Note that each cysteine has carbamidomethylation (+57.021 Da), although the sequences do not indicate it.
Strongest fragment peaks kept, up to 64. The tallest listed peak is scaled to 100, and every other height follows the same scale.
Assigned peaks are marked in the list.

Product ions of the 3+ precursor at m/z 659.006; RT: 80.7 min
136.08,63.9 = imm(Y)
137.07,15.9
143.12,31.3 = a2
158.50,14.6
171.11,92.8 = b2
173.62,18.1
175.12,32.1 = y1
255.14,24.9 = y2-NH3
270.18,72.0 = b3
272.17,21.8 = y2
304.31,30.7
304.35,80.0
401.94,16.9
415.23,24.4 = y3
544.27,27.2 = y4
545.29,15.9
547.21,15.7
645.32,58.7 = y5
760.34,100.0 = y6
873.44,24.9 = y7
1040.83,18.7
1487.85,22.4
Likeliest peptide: GLVLGLYEQEIDTEE[Methyl]PR
Estimated confidence: 80%
Runners-up: GLVLGLYEQEIDTE[Methyl]EPR [5%]
Observed mass: 1973.996 Da

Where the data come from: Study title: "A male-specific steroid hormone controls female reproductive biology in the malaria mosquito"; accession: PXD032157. Taxonomy: Anopheles gambiae str. PEST. Recorded for this sample: material: female atrium (lower reproductive tract); treatment: mated to unlabelled male; time: 24 hours post-mating; extract: pellet (insoluble fraction). Peptides were produced with trypsin as the protease. Instrument: Q Exactive HF, HCD.